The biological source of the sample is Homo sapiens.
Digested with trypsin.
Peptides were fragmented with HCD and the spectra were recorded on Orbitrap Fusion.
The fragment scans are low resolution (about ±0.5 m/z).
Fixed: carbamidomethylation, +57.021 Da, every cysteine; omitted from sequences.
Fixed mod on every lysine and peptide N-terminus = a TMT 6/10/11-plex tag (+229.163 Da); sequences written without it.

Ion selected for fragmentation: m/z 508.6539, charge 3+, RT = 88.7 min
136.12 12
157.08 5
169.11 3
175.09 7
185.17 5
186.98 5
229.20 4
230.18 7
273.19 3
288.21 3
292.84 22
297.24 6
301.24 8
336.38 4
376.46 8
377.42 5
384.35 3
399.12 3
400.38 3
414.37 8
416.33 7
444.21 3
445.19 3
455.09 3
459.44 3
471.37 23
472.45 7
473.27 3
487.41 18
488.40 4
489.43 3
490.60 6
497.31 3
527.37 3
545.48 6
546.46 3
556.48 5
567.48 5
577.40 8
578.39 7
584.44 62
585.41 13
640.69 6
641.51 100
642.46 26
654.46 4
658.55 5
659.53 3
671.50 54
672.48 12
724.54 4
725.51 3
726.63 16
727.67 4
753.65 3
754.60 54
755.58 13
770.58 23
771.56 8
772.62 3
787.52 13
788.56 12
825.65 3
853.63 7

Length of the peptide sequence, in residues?
13 residues in total.

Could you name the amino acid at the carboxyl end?
Arginine, R.

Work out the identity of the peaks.
288.21 → y2
292.84 → y5^2 or b4^2
301.24 → b1
336.38 → y6^2
414.37 → b2
416.33 → y3
471.37 → b3
472.45 → b3 isotope
487.41 → y4
488.40 → y4 isotope
527.37 → y10^2
584.44 → y5 or b4
641.51 → b5
642.46 → b5 isotope
671.50 → y6
672.48 → y6 isotope
726.63 → a6
754.60 → b6
755.58 → b6 isotope
770.58 → y7
771.56 → y7 isotope
853.63 → b7

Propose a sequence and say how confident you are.
ALGLGLVSPAQLR [99%]

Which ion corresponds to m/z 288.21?
At m/z 288.21 the ion is y2, which denotes the last 2 residues (LR), charge 1+.